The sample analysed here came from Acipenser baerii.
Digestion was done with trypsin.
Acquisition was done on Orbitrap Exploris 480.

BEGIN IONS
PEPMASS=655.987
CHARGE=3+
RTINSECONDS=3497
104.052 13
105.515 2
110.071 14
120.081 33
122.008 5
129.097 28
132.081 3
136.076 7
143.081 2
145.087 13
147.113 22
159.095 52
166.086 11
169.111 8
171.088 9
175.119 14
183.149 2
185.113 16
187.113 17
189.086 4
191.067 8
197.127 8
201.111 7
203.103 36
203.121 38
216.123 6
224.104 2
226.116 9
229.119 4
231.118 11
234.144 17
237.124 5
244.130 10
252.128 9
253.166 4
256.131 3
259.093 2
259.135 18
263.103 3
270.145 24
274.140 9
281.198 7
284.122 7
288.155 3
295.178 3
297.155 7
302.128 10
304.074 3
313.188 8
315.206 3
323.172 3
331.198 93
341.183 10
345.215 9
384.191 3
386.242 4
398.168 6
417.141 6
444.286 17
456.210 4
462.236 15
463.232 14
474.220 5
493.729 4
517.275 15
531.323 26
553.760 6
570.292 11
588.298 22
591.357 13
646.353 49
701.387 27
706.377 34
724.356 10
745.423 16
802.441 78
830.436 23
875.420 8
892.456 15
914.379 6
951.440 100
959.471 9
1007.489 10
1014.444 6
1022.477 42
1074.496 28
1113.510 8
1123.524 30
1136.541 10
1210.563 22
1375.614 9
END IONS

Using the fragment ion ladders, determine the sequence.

Precursor m/z 655.987, charge 3+, neutral mass 1964.939 Da.

y ions: C-terminus first, starting mass water plus a proton (19.018):
y1 147.113: +128.095 = K
y2 234.144: +87.031 = S
y3 331.198: +97.054 = P
y4 444.286: +113.088 = L/I
y5 591.357: +147.071 = F
y6 706.377: +115.020 = D
y7 892.456: +186.079 = W
y8 1007.489: +115.033 = D
y9 1136.541: +129.052 = E
Remaining mass between the last y ion and MH+: 829.41 = a gap, not read here

b fragments, read from the N-terminus, starting with one proton (1.007):
b? 588.298: +587.291 = a gap, not read here
b? 701.387: +113.089 = L/I
b? 830.436: +129.049 = E
b? 959.471: +129.035 = E
b? 1074.496: +115.025 = D
b? 1375.614: +301.118 = a gap consistent with D + W

Putting the steps together: {587.291}LEEDWDFLPSK. This is not a full sequence. Any L could be I.

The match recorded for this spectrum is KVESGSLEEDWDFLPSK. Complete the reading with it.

587.291 Da is KVESGS, whose residues add up to 587.291.
Whole peptide: calculated 1964.937 Da, measured 1964.939.

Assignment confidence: 0.99
Explained peaks: 120.081 -> imm F; 147.113 -> y1; 234.144 -> y2; 313.188 -> y3-H2O; 331.198 -> y3; 417.141 -> int. DWD; 444.286 -> y4; 570.292 -> b6-H2O; 588.298 -> b6; 591.357 -> y5; 701.387 -> b7; 706.377 -> y6; 830.436 -> b8; 875.420 -> y7-NH3; 892.456 -> y7; 959.471 -> b9; 1007.489 -> y8; 1074.496 -> b10; 1136.541 -> y9; 1375.614 -> b12